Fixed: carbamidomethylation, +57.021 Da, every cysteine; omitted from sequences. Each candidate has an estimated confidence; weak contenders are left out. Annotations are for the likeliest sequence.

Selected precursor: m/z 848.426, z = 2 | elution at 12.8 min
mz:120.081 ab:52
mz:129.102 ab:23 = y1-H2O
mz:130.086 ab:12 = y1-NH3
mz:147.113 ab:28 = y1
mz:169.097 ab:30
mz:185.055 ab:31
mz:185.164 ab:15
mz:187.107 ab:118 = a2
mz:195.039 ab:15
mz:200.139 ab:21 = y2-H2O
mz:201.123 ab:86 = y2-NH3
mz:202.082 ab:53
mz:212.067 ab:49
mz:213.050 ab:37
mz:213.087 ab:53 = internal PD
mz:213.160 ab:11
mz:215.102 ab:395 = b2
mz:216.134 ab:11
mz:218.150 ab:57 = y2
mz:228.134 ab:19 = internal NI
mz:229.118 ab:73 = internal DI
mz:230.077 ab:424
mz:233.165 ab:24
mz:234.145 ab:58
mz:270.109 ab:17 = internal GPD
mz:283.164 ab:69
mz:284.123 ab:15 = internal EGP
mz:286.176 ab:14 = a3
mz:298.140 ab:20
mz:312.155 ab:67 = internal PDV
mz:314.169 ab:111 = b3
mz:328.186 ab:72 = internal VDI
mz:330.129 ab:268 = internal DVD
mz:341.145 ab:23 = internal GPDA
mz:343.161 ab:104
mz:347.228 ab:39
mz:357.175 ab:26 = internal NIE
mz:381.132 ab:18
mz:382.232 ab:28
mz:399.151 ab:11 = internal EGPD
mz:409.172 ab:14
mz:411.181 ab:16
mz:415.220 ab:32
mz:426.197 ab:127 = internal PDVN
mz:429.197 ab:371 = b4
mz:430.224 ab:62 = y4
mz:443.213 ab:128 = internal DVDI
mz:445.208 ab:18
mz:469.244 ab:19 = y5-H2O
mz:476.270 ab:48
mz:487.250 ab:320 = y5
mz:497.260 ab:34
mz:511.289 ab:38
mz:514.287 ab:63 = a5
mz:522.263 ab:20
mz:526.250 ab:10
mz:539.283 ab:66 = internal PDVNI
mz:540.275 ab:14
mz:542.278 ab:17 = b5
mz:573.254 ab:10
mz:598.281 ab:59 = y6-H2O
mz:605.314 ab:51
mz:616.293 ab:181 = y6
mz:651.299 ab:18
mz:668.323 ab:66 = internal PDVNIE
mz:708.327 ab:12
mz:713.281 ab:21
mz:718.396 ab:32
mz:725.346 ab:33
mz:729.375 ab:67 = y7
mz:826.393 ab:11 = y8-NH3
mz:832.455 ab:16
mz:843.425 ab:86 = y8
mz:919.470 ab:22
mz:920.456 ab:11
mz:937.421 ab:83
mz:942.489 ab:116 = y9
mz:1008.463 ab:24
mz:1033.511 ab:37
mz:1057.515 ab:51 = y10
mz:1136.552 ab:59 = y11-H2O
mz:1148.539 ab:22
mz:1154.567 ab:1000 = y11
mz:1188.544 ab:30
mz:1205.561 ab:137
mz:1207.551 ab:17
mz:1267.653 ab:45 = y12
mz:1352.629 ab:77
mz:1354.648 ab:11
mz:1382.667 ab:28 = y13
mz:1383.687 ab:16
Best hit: VDVDIPDVNIEGPDAK - confident, 98%
Modified residues: none
Chemical formula: C73H118N18O28
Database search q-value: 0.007
Precursor neutral mass: 1694.837 Da

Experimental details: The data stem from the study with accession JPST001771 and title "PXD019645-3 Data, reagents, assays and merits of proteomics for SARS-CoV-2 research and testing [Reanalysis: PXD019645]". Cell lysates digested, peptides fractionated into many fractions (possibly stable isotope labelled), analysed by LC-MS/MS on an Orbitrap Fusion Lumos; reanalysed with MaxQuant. Recorded for this sample: material: cells. Enzymatic digestion was performed using trypsin. These spectra were measured on Orbitrap Fusion Lumos.